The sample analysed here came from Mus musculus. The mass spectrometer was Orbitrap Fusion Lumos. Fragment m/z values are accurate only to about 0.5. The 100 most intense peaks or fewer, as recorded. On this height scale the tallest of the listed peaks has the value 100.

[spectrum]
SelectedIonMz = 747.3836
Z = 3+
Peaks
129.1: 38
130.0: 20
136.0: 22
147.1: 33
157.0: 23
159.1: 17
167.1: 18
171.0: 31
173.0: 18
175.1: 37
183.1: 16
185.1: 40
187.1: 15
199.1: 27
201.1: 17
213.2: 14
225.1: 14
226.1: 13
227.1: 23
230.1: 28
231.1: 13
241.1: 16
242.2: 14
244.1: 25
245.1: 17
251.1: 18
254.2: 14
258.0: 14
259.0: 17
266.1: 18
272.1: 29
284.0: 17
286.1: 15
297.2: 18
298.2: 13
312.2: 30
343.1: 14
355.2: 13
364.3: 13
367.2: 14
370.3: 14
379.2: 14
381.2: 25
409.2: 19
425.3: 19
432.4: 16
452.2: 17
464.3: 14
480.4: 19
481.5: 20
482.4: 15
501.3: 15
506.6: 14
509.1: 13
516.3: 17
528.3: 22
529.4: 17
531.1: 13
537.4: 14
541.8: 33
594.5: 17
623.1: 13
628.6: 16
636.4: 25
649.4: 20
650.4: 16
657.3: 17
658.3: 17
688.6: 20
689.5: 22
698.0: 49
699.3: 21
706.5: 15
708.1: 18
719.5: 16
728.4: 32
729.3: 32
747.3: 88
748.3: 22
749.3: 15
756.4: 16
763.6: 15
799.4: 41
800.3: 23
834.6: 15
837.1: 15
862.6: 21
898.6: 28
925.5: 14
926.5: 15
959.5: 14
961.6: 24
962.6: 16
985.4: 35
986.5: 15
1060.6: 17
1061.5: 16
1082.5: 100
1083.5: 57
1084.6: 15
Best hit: TPIIKT(ph)PEVVPSVAAEESHR
Probability: 0.95
Elemental formula: C95H159N26O34P
Share of listed intensity explained: 32%
Cleavages seen: 10 of 19
Protein match: Ankyrin-2 (Ank2, Q8C8R3)
Species: Mus musculus
Observed mass: 2239.129 Da
Order not fixed by the main ion series: T1-P2, K5-V10, E17-H19
Assigned peaks:
  175.1 y1
  528.3 y4
  657.3 y5
  728.4 y6
  799.4 y7
  898.6 y8
  985.4 y9
  1082.5 y10
  541.8 y10²⁺
  199.1 b2
  425.3 b4
  628.6 b11²⁺
  381.2 y3-H2O
  636.4 b6-H3PO4
  961.6 b9-H3PO4
  481.5 b9-H3PO4²⁺
  623.1 b12-H3PO4²⁺
  171.0 a2
  312.2 y2 or b3
  800.3 y7 13C
  962.6 b9-H3PO4 13C
  986.5 y9 13C
  1083.5 y10 13C